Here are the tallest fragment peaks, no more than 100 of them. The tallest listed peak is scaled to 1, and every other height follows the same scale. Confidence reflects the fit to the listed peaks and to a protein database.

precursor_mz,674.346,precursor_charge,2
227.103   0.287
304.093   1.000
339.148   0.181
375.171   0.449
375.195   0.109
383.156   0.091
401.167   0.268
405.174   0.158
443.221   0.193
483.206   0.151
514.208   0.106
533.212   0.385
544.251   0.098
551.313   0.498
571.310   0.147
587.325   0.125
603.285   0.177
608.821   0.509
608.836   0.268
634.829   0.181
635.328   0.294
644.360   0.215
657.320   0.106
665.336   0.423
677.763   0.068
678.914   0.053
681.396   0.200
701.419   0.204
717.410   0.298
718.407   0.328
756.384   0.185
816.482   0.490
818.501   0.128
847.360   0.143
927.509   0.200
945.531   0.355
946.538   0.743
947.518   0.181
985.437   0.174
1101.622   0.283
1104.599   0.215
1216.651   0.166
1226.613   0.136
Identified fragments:
- 717.410: y6
- 816.482: y7
- 945.531: y8
- 1101.622: y10
- 551.313: y10(2+)
- 1216.651: y11
- 608.821: y11(2+)
- 304.093: b3
- 927.509: y8-H2O
- 665.336: precursor-H2O(2+)
- 401.167: int DGVE
Peptide call: MDGVEVLEEAKK
Match confidence: very high, 99%
Mods: none | Formula: C57H98N14O21S | Matched intensity: 41% | Bond coverage: 6 of 11 | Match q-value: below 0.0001 | Protein match: DNA-binding transcriptional response regulator, NtrC family, contains REC, AAA-type ATPase, and a Fis-type DNA-binding domains (SAMN05444388_102628, A0A1M5JPQ4) | Residues: 60-71 | Protein's organism: Flavobacterium johnsoniae | Order not shown by the fragments: L7-K12

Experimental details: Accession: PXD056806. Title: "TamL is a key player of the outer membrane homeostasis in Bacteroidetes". Species sampled: Flavobacterium johnsoniae. The study asks what the TamA-like lipoprotein TamL does in the Bacteroidota Flavobacterium johnsoniae, using an IPTG-controlled TamL depletion strain. Cells were grown with IPTG (TamL expressed) or without it (TamL depleted), and outer membrane fractions and outer membrane vesicles were compared by label-free proteomics, with lipidomics and pull-downs as further analyses. Peptides were generated by digestion with trypsin. Acquired on timsTOF Pro.